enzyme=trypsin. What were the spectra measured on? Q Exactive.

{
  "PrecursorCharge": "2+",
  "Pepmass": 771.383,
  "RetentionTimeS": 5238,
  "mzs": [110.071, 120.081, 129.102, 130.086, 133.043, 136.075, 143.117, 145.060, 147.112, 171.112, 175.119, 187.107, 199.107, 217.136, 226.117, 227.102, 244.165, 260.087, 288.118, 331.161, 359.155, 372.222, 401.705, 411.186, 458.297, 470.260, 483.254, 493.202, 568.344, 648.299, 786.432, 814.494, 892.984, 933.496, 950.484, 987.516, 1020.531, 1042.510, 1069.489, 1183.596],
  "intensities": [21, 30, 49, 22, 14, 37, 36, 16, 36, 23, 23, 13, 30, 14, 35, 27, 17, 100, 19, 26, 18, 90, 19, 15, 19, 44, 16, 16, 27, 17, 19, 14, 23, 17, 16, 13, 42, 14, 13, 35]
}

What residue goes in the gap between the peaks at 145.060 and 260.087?
The gap equals 115.027 and corresponds to aspartate (D), which has a residue mass of 115.027.

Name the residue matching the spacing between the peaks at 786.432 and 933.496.
Gap: 147.064 | Match: phenylalanine (F) | Residue mass: 147.068

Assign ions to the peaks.
y1 +K	147.112
y3 +PQ	372.222
y7	786.432
y8 +F	933.496
y9 +S	1020.531
y10 +Y	1183.596
b2 +SG	145.060
b3 +D	260.087
b4 +V	359.155
y1-H2O	129.102
y1-NH3	130.086
y4-H2O	483.254
a4	331.161
internal SV	187.107
internal EP-CO	199.107
internal PQ	226.117
internal EP	227.102
imm. F	120.081
imm. Y	136.075

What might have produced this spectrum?
  SGDVYSFSVVEPQK | 0.90

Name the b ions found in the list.
b2, b3 and b4.

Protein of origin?
WD repeat domain 4 (WDR4, A0A671Y2V3), residues 123 to 136.